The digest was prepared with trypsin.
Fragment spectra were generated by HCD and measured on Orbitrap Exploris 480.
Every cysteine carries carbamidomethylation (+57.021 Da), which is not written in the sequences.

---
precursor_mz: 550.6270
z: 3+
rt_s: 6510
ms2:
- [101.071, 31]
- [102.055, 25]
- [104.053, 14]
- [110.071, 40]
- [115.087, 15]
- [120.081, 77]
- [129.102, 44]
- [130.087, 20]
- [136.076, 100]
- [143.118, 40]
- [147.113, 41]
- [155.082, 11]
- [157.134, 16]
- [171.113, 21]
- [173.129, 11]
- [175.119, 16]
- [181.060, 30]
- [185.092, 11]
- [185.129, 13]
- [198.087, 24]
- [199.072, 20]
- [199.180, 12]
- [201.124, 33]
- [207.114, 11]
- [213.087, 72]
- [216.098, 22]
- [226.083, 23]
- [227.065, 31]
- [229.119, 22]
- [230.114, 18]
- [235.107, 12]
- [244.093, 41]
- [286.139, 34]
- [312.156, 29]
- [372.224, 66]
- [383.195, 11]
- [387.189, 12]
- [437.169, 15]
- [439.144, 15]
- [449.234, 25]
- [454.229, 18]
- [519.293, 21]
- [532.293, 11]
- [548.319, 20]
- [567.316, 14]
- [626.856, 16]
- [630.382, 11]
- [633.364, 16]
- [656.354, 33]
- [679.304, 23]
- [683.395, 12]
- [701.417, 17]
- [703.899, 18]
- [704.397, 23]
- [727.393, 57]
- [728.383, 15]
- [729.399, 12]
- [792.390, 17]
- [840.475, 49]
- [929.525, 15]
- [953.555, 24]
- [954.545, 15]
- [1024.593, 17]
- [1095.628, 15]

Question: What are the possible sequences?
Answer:
1) QDPDVAAILAHFPGAK (confidence 99%)

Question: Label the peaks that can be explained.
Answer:
ion	m/z
a1	101.071
immonium H	110.071
immonium F	120.081
y1-H2O	129.102
y1-NH3	130.087
int VA-CO	143.118
y1	147.113
int PG	155.082
int AI-CO	157.134
int VA	171.113
int DP-CO	185.092
int AI	185.129
y2-NH3	201.124
int DP	213.087
a2	216.098
b2-H2O	226.083
b2-NH3	227.065
b2	244.093
int DVA	286.139
int PDV	312.156
y4	372.224
int PDVA	383.195
b4-NH3	439.144
int PDVAA	454.229
y5	519.293
y11^2	548.319
int PDVAAI	567.316
y6	656.354
b7-H2O	679.304
y14^2	703.899
y14^2 M+1	704.397
y7	727.393
b8-H2O	792.390
y8	840.475
y9	953.555
y10	1024.593
y11	1095.628

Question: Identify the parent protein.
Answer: DNA polymerase III subunit gamma/tau (dnaX, Q1MN29, Rhizobium johnstonii), residues 572 to 587 (shared; other genes: 2).

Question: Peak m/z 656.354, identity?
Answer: The identity of the m/z 656.354 peak is y6: the last 6 residues (HFPGAK), charge 1+.